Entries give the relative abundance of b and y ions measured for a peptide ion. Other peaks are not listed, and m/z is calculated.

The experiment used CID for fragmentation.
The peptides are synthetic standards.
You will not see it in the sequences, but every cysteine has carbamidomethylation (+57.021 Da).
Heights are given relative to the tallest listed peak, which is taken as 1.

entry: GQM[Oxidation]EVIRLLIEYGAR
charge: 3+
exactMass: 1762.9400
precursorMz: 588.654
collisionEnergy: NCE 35
x: [175.12,186.09,246.16,298.15,303.18,333.12,354.69,411.23,462.17,466.24,472.26,528.80,545.82,595.28,602.36,649.86,651.90,674.32,708.37,716.42,731.39,789.94,795.42,821.45,830.42,853.97,934.54,943.50,1056.59,1090.64,1169.67]
h: [0.05,0.05,0.04,0.06,0.19,0.11,0.08,0.05,0.09,0.65,0.51,1.00,0.25,0.30,0.18,0.38,0.13,0.83,0.81,0.29,0.37,0.57,0.16,0.06,0.12,0.22,0.07,0.09,0.07,0.02,0.03]
annotation: ["y1","b2","y2","y5^2","y3","b3","y6^2","y7^2","b4","y4","b8^2","b9^2","y9^2","y5","y10^2","b11^2","y11^2","b6","y6","y12^2","b12^2","y13^2","b14^2","y7","b7","y14^2","y8","b8","b9","y9","b10"]

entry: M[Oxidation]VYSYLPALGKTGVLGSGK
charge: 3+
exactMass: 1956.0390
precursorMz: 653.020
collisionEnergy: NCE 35
x: [204.13,231.14,247.11,291.17,309.18,348.19,410.17,452.27,461.27,497.21,508.81,544.33,560.34,592.85,617.36,620.33,649.40,660.27,670.85,699.36,718.41,730.93,748.89,773.35,774.44,805.44,855.97,870.41,877.46,903.53,905.51,905.97,941.44,1016.61,1054.53,1087.65,1111.55,1184.70,1239.64,1460.85]
h: [0.01,0.01,0.05,0.01,0.01,0.01,0.07,0.01,0.01,0.02,0.01,0.01,0.01,0.14,0.02,0.02,0.01,0.01,0.01,0.01,0.02,0.07,0.01,0.02,0.37,0.01,1.00,0.01,0.01,0.02,0.05,0.05,0.01,0.01,0.01,0.01,0.01,0.02,0.01,0.01]
annotation: ["y2","y5^2","b2","y3","y7^2","y4","b3","y10^2","y5","b4","y11^2","y12^2","y6","y13^2","y7","b11^2","y14^2","b5","b12^2","b13^2","y8","y15^2","b14^2","b6","y16^2","b15^2","y17^2","b7","b17^2","y10","y18^2","b18^2","b8","y11","b9","y12","b10","y13","b11","y15"]

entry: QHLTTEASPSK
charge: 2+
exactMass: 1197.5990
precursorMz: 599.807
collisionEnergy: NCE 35
x: [234.14,245.14,266.12,331.20,355.68,379.21,391.20,418.23,467.25,480.26,483.24,489.27,526.75,535.78,581.30,618.31,710.35,719.36,781.38,820.40,868.42,933.49,1052.50,1070.55]
h: [0.04,0.01,0.16,0.45,0.01,0.13,0.01,0.41,0.01,0.02,0.01,0.33,0.03,0.13,0.05,0.22,0.07,0.47,0.07,0.74,0.09,1.00,0.03,0.01]
annotation: ["y2","y5^2","b2","y3","b6^2","b3","b7^2","y4","y9^2","b4","b9^2","y5","b10^2","y10^2","b5","y6","b6","y7","b7","y8","b8","y9","b10","y10"]

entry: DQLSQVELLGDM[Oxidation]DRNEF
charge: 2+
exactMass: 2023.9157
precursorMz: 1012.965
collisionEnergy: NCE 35
x: [295.13,357.18,409.17,444.21,500.20,565.27,572.27,613.28,671.34,680.30,727.34,791.36,800.38,808.88,827.34,865.90,891.42,913.46,930.43,942.36,955.45,999.38,1026.55,1083.57,1112.47,1198.59,1225.55,1345.63,1354.59,1453.66,1460.66,1581.72,1616.76,1668.75,1730.80,1781.84]
h: [0.01,0.05,0.03,0.05,0.01,0.09,0.04,0.01,0.16,0.12,0.01,0.05,0.15,0.05,0.15,0.09,0.16,0.39,0.75,0.22,0.10,1.00,0.35,0.10,0.43,0.05,0.29,0.04,0.33,0.13,0.03,0.04,0.05,0.07,0.02,0.01]
annotation: ["y2","b3","y3","b4","y8^2","y4","b5","y10^2","b6","y5","y12^2","y13^2","b7","b14^2","y6","b15^2","y15^2","b8","b16^2","y7","y16^2","y8","b9","b10","y9","b11","y10","b12","y11","y12","b13","y13","b14","y14","b15","y15"]

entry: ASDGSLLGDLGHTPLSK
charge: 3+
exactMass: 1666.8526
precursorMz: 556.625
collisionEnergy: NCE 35
x: [159.08,234.14,273.17,274.10,331.12,341.70,347.23,370.21,418.16,426.75,444.28,484.26,512.77,531.24,569.32,612.80,625.86,644.33,669.37,682.39,697.89,701.35,717.86,739.41,755.40,761.38,798.92,816.37,852.49,929.46,967.52,986.48,1024.54,1137.63]
h: [0.01,0.01,0.01,0.01,0.01,0.01,0.01,0.01,0.02,0.04,0.01,0.02,0.25,0.02,0.10,0.01,0.17,0.03,0.10,0.01,0.28,0.01,0.01,0.01,1.00,0.01,0.19,0.08,0.01,0.01,0.01,0.01,0.01,0.01]
annotation: ["b2","y2","y5^2","b3","b4","y6^2","y3","y7^2","b5","y8^2","y4","y9^2","y10^2","b6","y11^2","b13^2","y12^2","b7","y13^2","y6","y14^2","b8","b15^2","y7","y15^2","b16^2","y16^2","b9","y8","b10","y9","b11","y10","y11"]

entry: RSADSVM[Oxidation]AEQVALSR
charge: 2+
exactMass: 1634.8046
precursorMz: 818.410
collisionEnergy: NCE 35
x: [244.14,262.15,315.18,375.24,430.20,437.24,446.27,482.21,517.24,545.34,546.24,560.29,595.78,616.30,631.30,661.32,673.40,696.84,731.35,740.36,763.34,802.44,834.38,873.48,963.42,1020.51,1091.48,1119.58,1190.55,1206.61,1261.58,1321.64,1374.67,1392.68,1461.70,1479.71]
h: [0.01,0.02,0.04,0.02,1.00,0.01,0.03,0.02,0.02,0.02,0.03,0.01,0.06,0.04,0.03,0.02,0.18,0.01,0.04,0.03,0.06,0.04,0.01,0.09,0.11,0.04,0.03,0.01,0.06,0.81,0.06,0.01,0.04,0.01,0.03,0.05]
annotation: ["b2","y2","b3","y3","b4","y8^2","y4","b9^2","b5","y5","b10^2","y10^2","b11^2","b6","b12^2","y12^2","y6","y13^2","b14^2","y14^2","b7","y7","b8","y8","b9","y9","b10","y10","b11","y11","b12","y12","b13","y13","b14","y14"]

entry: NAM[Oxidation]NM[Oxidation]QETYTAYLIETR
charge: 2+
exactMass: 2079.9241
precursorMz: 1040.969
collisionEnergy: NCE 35
x: [333.12,405.21,447.17,518.29,565.30,594.20,615.82,631.38,680.34,722.26,794.44,817.89,851.30,865.48,874.91,948.43,952.35,966.53,983.95,1115.41,1129.59,1216.46,1230.64,1287.50,1359.68,1450.56,1487.74,1563.65,1634.77,1676.73,1748.82,1805.77,1895.85,1906.82]
h: [0.10,0.61,0.01,0.45,0.02,0.10,0.01,0.94,0.01,0.11,1.00,0.02,0.18,0.45,0.06,0.33,0.20,0.91,0.21,0.23,0.37,0.08,0.52,0.15,0.33,0.25,0.31,0.20,0.09,0.40,0.19,0.08,0.01,0.06]
annotation: ["b3","y3","b4","y4","y9^2","b5","y10^2","y5","y11^2","b6","y6","y13^2","b7","y7","y14^2","y15^2","b8","y8","y16^2","b9","y9","b10","y10","b11","y11","b12","y12","b13","y13","b14","y14","b15","y15","b16"]

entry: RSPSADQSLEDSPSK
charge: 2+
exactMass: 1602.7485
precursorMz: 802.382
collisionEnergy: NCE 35
x: [234.14,244.14,331.20,341.19,388.20,418.23,428.23,431.71,471.74,495.74,499.26,533.26,536.26,553.25,593.77,614.29,632.29,637.29,662.30,680.82,685.81,729.33,742.35,775.38,829.38,862.42,942.46,990.47,1071.51,1105.50,1176.54,1186.53,1263.57,1273.57,1360.62,1447.65,1457.65]
h: [0.02,0.01,0.18,0.01,0.01,0.43,0.02,0.01,0.01,0.01,0.04,0.12,0.01,0.01,0.01,0.58,0.01,0.01,0.06,0.01,0.02,0.01,0.08,0.04,0.04,0.04,0.12,0.24,0.26,0.04,0.01,1.00,0.01,0.33,0.06,0.05,0.04]
annotation: ["y2","b2","y3","b3","y7^2","y4","b4","y8^2","b9^2","y9^2","b5","y5","b10^2","y10^2","b11^2","b6","y12^2","b12^2","y6","y13^2","b13^2","b14^2","b7","y7","b8","y8","b9","y9","b10","y10","y11","b11","y12","b12","y13","y14","b14"]

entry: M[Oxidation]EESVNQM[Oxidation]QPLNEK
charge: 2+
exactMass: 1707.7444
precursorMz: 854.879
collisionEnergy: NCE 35
x: [276.16,277.09,390.20,406.13,438.22,493.16,502.25,503.28,559.27,592.23,600.34,608.80,652.32,706.27,716.84,728.39,834.33,875.43,981.37,1003.49,1109.42,1117.53,1206.48,1216.60,1303.63,1319.56,1432.67,1433.60,1561.72,1562.65]
h: [0.04,0.06,0.14,0.17,0.01,0.05,0.01,0.02,0.01,0.05,1.00,0.01,0.01,0.07,0.05,0.14,0.08,0.19,0.11,0.15,0.42,0.61,0.01,0.10,0.24,0.15,0.06,0.13,0.01,0.07]
annotation: ["y2","b2","y3","b3","y7^2","b4","y8^2","y4","y9^2","b5","y5","y10^2","y11^2","b6","y12^2","y6","b7","y7","b8","y8","b9","y9","b10","y10","y11","b11","y12","b12","y13","b13"]